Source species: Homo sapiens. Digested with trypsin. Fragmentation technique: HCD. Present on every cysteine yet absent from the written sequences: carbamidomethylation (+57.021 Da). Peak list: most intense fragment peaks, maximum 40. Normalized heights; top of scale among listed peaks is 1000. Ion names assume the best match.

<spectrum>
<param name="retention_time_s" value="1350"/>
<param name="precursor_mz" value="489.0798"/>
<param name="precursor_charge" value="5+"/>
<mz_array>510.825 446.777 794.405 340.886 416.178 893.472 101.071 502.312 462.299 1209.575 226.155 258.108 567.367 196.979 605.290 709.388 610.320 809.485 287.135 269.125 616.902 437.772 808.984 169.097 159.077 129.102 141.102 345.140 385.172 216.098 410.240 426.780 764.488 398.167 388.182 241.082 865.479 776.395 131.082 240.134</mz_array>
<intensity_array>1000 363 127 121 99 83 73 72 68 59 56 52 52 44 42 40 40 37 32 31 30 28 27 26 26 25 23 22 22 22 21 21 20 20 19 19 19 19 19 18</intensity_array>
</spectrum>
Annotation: 426.780 = y7(2+), 462.299 = y8(2+) +A, 510.825 = y9(2+) +P, 340.886 = y9(3+), 567.367 = y10(2+) +I, 616.902 = y11(2+) +V, 808.984 = y15(2+), 159.077 = b2 +AS, 287.135 = b3 +Q, 416.178 = b4 +E, 1209.575 = b12, 605.290 = b12(2+), 129.102 = y1-18, 764.488 = y6-17, 502.312 = y9-17(2+), 269.125 = b3-18, 398.167 = b4-18, 131.082 = a2, 388.182 = a4, 141.102 = int PA-28, 169.097 = int PA, 216.098 = int SQ, 226.155 = int PK, 240.134 = int PAA, 258.108 = int QE, 345.140 = int SQE, 385.172 = int PGTE, 410.240 = int PSPK, 610.320 = int PKPGTE, 101.071 = immonium Q, 809.485 = y15(2+) 13C
Best match: ASQEPSPKPGTEVIPAAPRKPRK
Assignment confidence: 90%
Other candidates: none
Mods: none; Precursor error: +3.1 ppm; Intensity explained: 75%; Taxon: Homo sapiens